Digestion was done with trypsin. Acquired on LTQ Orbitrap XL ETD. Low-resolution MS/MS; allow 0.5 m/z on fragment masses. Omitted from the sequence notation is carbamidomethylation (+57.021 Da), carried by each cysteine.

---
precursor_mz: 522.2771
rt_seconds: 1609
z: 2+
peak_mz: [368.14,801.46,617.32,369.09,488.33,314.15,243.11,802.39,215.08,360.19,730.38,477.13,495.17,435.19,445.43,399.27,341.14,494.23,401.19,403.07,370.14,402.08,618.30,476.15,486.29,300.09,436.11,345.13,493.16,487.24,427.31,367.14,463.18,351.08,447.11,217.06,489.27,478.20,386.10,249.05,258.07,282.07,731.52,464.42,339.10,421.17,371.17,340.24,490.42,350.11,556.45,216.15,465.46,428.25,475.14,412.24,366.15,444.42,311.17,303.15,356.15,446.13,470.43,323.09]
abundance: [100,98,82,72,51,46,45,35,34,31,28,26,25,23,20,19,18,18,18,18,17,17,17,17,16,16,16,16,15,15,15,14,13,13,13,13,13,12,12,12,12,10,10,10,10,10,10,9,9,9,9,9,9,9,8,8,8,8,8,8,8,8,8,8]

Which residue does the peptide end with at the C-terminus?
Residue: arginine (R).

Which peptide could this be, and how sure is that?
LEALEQGGAR (secure, 99%)

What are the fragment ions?
801.46	y8
617.32	y6
488.33	y5
314.15	b3
243.11	b2
802.39	y8 isotope
215.08	a2
360.19	y4
730.38	y7
399.27	a4
401.19	y8++
618.30	y6 isotope
427.31	b4
489.27	y5 isotope
731.52	y7 isotope
303.15	y3

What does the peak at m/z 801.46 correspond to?
The ion y8 accounts for m/z 801.46: the last 8 residues (ALEQGGAR), charge 1+.

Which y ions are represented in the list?
y3, y4, y5, y6, y7 and y8.

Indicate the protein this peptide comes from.
ATP-dependent RNA helicase (TCDM_09236, V5D6H9), residues 1511 to 1520.

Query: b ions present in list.
b2, b3 and b4.